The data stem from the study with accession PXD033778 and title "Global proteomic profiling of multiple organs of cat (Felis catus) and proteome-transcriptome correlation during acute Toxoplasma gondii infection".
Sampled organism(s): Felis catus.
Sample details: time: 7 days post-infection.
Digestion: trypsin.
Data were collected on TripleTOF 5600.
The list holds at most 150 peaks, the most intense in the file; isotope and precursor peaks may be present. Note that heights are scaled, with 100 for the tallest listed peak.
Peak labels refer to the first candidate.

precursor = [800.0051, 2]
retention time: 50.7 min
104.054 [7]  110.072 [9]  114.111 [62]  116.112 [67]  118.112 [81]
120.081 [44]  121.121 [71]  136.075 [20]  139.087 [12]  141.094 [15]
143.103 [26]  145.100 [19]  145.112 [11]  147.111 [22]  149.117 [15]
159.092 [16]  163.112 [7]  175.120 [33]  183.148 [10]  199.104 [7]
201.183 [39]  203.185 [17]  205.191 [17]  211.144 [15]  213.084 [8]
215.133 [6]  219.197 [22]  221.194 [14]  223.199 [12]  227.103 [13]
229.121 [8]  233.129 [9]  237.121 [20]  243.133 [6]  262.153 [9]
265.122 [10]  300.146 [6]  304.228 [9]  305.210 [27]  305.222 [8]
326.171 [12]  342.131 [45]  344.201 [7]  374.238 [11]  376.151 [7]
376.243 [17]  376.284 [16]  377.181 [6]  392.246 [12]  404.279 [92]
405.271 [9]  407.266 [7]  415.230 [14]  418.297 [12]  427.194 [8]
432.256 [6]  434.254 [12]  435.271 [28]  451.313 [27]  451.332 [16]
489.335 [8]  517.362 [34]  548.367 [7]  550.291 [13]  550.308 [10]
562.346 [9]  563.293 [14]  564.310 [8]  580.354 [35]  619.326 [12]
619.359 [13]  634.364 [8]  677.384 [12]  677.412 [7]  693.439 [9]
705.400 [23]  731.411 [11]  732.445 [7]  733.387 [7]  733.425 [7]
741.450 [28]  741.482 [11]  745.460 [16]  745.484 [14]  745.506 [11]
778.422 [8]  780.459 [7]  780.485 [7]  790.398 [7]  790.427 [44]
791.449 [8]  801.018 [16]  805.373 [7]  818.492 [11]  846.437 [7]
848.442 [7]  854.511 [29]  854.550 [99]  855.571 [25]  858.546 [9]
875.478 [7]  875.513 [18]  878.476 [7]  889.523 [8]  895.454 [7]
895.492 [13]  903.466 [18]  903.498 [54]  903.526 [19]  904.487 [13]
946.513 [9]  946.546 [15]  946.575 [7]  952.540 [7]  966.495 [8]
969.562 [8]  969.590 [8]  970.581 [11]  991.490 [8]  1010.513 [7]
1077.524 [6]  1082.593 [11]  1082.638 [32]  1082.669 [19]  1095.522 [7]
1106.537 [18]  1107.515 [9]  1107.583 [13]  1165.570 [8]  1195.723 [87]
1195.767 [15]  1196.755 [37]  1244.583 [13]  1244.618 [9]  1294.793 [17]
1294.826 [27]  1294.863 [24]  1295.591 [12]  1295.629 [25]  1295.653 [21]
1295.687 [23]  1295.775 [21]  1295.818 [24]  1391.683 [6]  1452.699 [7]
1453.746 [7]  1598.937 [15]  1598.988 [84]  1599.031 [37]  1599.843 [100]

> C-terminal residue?
R = arginine.

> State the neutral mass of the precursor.
With 1.00728 as the proton mass, (m/z − 1.00728) × 2 = 1597.996 Da.

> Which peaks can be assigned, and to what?
- 114.111: reporter ion
- 116.112: reporter ion
- 118.112: reporter ion
- 121.121: reporter ion
- 175.120: y1
- 262.153: y2
- 326.171: int. DLP
- 376.284: a1
- 404.279: b1
- 415.230: y4-NH3
- 432.256: y4
- 517.362: b2
- 741.450: y7
- 745.484: b4
- 854.550: y8
- 858.546: b5
- 952.540: y9-NH3
- 969.590: y9
- 1082.669: y10
- 1195.723: y11
- 1599.031: prec

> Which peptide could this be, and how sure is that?
* [iTRAQ8plex]-VILDLPLVIGSR (99%)